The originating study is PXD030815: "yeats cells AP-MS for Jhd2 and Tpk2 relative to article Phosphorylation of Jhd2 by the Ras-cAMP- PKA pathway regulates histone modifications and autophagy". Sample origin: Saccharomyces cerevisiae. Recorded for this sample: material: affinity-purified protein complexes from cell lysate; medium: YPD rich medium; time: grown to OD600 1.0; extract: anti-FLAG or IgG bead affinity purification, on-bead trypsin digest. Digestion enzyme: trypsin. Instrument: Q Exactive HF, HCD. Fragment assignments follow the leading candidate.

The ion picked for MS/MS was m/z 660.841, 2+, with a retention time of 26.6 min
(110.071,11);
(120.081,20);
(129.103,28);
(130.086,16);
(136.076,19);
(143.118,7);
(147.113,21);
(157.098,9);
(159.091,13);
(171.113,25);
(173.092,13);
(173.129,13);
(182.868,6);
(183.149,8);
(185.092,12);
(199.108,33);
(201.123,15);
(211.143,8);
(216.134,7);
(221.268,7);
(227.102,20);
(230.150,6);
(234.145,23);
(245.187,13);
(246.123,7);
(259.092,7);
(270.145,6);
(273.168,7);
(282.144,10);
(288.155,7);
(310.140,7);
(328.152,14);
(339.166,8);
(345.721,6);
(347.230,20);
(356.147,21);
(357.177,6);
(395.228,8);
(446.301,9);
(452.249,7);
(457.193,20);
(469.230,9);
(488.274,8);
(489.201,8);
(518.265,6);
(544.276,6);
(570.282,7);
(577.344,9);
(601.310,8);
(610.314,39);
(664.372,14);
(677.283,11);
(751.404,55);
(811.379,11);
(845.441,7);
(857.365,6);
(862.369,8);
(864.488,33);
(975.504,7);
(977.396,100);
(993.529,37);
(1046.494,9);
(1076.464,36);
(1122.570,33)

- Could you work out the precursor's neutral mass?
  1319.667 Da, which is the difference m/z − 1.00728 multiplied by 2.

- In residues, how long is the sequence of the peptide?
  Peptide length = 12 residues.

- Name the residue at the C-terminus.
  Residue: lysine (K).

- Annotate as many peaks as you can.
  129.103 y1-H2O | 130.086 y1-NH3 | 147.113 y1 | 171.113 a2 | 173.129 internal IS-CO | 199.108 b2 | 201.123 internal IS | 216.134 y2-H2O | 227.102 internal PE | 234.145 y2 | 259.092 internal EE | 270.145 internal ISS-H2O | 288.155 internal ISS | 310.140 b3-H2O | 328.152 b3 | 347.230 y3 | 356.147 internal PEE | 446.301 y4 | 457.193 b4 | 469.230 internal PEEI | 570.282 b5 | 577.344 y5 | 601.310 y11-H2O^2 | 610.314 y11^2 | 664.372 y6 | 751.404 y7 | 857.365 b8-H2O | 864.488 y8 | 993.529 y9 | 1122.570 y10

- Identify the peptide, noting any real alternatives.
  TPEEISSMVLSK (prob. 99%)

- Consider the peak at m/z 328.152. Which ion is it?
  The ion observed at m/z 328.152 is b3. It represents the first 3 residues (TPE), charge 1+.

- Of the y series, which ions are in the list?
  y1, y2, y3, y4, y5, y6, y7, y8, y9, y10 and y11.

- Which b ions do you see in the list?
  b2, b3, b4 and b5.

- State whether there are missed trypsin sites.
  Zero missed sites.